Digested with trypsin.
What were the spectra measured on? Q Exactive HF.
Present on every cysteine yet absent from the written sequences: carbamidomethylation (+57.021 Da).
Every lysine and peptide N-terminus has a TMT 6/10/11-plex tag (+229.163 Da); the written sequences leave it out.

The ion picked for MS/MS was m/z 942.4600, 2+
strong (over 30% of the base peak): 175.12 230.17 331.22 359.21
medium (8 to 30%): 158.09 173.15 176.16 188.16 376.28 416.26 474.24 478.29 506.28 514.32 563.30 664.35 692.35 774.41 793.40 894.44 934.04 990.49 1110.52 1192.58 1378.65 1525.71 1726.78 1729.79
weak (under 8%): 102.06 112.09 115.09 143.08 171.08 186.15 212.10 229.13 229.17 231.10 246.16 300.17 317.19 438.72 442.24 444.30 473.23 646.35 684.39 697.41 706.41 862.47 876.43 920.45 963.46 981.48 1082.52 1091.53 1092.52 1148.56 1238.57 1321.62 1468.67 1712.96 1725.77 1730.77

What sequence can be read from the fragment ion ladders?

In neutral form, the 2+ precursor at m/z 942.4600 has a mass of 1882.905 Da.

y series, read from the C-terminus, beginning at water plus a proton (19.018):
y1 175.12: +156.10 = R
y2 246.16: +71.04 = A
y3 317.19: +71.03 = A
y4 416.26: +99.07 = V
y6 646.35: +230.09 = a mass that would fit E + T, or M + V
y7 774.41: +128.06 = Q
y9 990.49: +216.08 = a mass that would fit D + T, or E + S
y10 1091.53: +101.04 = T
y11 1192.58: +101.05 = T
y12 1321.62: +129.04 = E
y13 1378.65: +57.03 = G
y14 1525.71: +147.06 = F
Step from the last y ion to MH+: 358.20 = E with the terminal +229.16

The b series goes from the N-terminus, and its starting value is a proton (1.007):
b1 359.21: +358.20 = E with the terminal +229.16
b2 506.28: +147.07 = F
b3 563.30: +57.02 = G
b4 692.35: +129.05 = E
b5 793.40: +101.05 = T
b6 894.44: +101.04 = T
b7 981.48: +87.04 = S
b8 1110.52: +129.04 = E
b9 1238.57: +128.05 = Q
b11 1468.67: +230.10 = a mass that would fit E + T, or M + V

These steps get as far as EFGETTSEQ[230.10]VAAR, leaving the gaps open.

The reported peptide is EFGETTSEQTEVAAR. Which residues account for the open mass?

- TE: calculated 230.090, observed 230.10
Peptide mass: 1882.911 Da (calculated).

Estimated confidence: highly likely
Peak annotations: 175.12 y1, 246.16 y2, 317.19 y3, 416.26 y4, 646.35 y6, 774.41 y7, 990.49 y9, 1091.53 y10, 1192.58 y11, 1321.62 y12, 1378.65 y13, 1525.71 y14, 359.21 b1, 506.28 b2, 563.30 b3, 692.35 b4, 793.40 b5, 894.44 b6, 981.48 b7, 1110.52 b8, 1238.57 b9, 1468.67 b11, 158.09 y1-NH3, 229.13 y2-NH3, 300.17 y3-NH3, 876.43 b6-H2O, 963.46 b7-H2O, 331.22 a1, 478.29 a2, 664.35 a4, 1082.52 a8, 115.09 int. AA-CO, 143.08 int. AA, 231.10 int. ET, 102.06 imm. E, 112.09 imm. R-NH3, 230.17 tag ion